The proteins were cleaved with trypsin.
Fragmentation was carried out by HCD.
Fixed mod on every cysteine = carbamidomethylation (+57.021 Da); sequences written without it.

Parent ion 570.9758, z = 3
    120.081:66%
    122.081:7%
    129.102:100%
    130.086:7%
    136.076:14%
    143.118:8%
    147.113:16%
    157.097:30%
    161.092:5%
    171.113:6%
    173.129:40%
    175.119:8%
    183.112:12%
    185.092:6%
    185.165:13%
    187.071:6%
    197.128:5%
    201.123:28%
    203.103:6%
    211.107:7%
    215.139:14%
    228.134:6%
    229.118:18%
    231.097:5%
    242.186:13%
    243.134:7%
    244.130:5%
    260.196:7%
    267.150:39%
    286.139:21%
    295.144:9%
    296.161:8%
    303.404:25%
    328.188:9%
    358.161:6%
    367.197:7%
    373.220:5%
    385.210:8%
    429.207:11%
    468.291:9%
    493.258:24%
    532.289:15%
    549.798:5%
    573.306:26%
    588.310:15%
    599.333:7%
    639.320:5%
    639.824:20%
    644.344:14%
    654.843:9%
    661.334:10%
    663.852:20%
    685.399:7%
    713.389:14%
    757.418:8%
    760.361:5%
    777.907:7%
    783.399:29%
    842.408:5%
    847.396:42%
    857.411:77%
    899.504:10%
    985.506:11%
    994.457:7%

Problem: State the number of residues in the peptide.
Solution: 17 residues in total.

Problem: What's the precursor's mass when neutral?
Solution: 1709.906 Da = 3 × (m/z − 1.00728).

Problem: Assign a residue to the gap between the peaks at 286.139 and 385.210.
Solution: With a residue mass of 99.068, valine (V) matches the gap of 99.071.

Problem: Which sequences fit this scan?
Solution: GVEVEVIKPGDGGTPTR (confidence 0.99)

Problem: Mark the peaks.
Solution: y(1)+ = 175.119, y(3)+ = 373.220, y(6)+ = 588.310, y(8)+ = 760.361, y(9)+ = 857.411, y(9)++ = 429.207, y(10)+ = 985.506, y(10)++ = 493.258, y(11)++ = 549.798, y(12)++ = 599.333, y(13)++ = 663.852, y(14)++ = 713.389, y(15)++ = 777.907, b(2)+ = 157.097, b(3)+ = 286.139, b(4)+ = 385.210, y(13)-H2O++ = 654.843, b(4)-H2O+ = 367.197, b(14)-NH3++ = 661.334, a(2)+ = 129.102, internal VEV = 328.188, internal EVE = 358.161

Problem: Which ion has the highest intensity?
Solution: It is a(2)+ at m/z 129.102: the first 2 residues (GV), charge 1+, minus CO.

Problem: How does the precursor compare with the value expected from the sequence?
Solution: Computed m/z 570.9722, giving +6.3 ppm error.

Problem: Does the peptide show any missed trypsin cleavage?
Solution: The peptide contains none.